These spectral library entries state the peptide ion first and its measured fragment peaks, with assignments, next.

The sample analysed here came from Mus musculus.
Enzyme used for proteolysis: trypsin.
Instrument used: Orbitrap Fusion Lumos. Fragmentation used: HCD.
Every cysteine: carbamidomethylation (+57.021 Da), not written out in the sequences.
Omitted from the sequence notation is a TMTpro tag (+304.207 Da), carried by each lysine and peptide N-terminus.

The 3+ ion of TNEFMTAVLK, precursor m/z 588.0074
104.053 17 immonium M
110.071 5
120.081 59 immonium F
145.097 4 internal TA-CO
173.092 5 internal TA
178.053 5
178.257 19
178.267 7
210.026 5
215.085 24
230.171 13
305.215 12 tag ion
323.225 8
325.177 7
362.153 10
376.251 4
388.289 8
398.712 12
406.263 8 b1
451.321 88 y1
475.322 18
505.751 17
514.760 10
520.307 11 b2
527.271 7
560.408 6
564.405 78 y2
621.353 7 a3
649.349 100 b3
659.356 4
663.473 23 y3
734.510 6 y4
768.423 9 a4
796.417 75 b4
835.558 9 y5
927.458 17 b5
1010.494 8 b6-H2O
1028.501 6 b6
1081.518 5
1099.544 6 b7
Certainty: high, 99%

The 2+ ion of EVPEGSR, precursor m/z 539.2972
149.045 29
158.092 14 y1-NH3
167.056 31
168.055 11
175.119 60 y1
178.263 54
230.170 16
282.051 16
283.048 11
284.049 13
299.062 67
300.062 88
301.058 100
305.214 18 tag ion
319.172 50 y3
323.225 25
344.087 28
345.976 15
346.974 17
347.974 20
352.740 13
360.029 15
361.026 17
416.037 12
417.034 29
418.034 47
434.257 46 b1
485.235 14
528.241 24 y5-NH3
533.326 61 b2
545.268 27 y5
620.282 15
644.337 53 y6
759.424 25 b4
900.423 20
903.445 11
905.448 13
917.450 86
921.461 78
923.464 94
Certainty: fairly high, 95%

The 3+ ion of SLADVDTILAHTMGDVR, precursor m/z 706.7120
110.071 16 immonium H
175.119 13 y1
178.258 15
209.103 6 internal AH
215.103 5 internal DV
274.188 100 y2
296.161 12
298.141 7
392.247 6 b1
395.735 13
399.189 5 y7-H2O^2
408.196 6 y7^2
411.225 5
494.768 8
503.773 12
505.330 10 b2
524.193 5
542.205 7
565.299 7
576.368 16 b3
577.276 11 y5
580.310 5
593.294 30
678.325 24 y6
678.384 18
691.396 57 b4
790.465 13 b5
815.383 32 y7
886.421 38 y8
905.492 30 b6
922.974 6 b15^2
988.528 27 b7-H2O
999.506 32 y9
1006.540 28 b7
1101.611 6 b8-H2O
1112.589 7 y10
1119.622 8 b8
1232.706 7 b9
1303.741 5 b10
1328.660 7 y12
Certainty: high, 99%

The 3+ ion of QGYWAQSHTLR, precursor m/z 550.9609
110.071 10 immonium H
136.076 39 immonium Y
149.135 8
149.141 9
149.149 20
149.157 8
149.163 8
159.092 99 immonium W
175.119 35 y1
178.258 14
187.087 10
210.025 29
230.171 9
272.172 19
389.251 14 y3
406.724 8 y7^2
420.222 8
433.273 22 b1
436.935 9
490.295 60 b2
526.310 16 y4
533.174 35
613.342 52 y5
625.363 36 a3
653.359 100 b3
723.391 7 y6-H2O
724.376 14 y6-NH3
725.415 7
741.401 48 y6
781.417 11
795.412 10 y7-NH3
812.438 57 y7
839.440 20 b4
910.476 14 b5
927.477 8
941.470 19
943.479 16
944.478 43
945.481 48
998.517 24 y8
Certainty: high, 99%

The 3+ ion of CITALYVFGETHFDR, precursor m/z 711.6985
110.071 6 immonium H
120.081 14 immonium F
136.076 61 immonium Y
175.119 20 y1
178.262 15
235.144 7
249.160 5
305.216 5 tag ion
331.187 41
340.192 19
366.705 45
375.711 7
431.196 7 y7^2
432.253 8
437.214 9 y3
451.320 7
465.245 23 b1
504.731 11 y8^2
574.273 11 y4
578.329 13 b2
647.442 5
661.366 20 b3-H2O
675.321 19 y5
679.377 24 b3
722.420 6 a4
732.403 9 b4-H2O
749.412 6
750.414 100 b4
804.366 8 y6
835.508 6 a5
861.385 56 y7
862.494 5
863.498 80 b5
991.435 4 y8-NH3
996.585 5
1008.454 83 y8
1026.561 26 b6
1107.521 38 y9
1125.634 5 b7
1270.586 22 y10
Certainty: high, 99%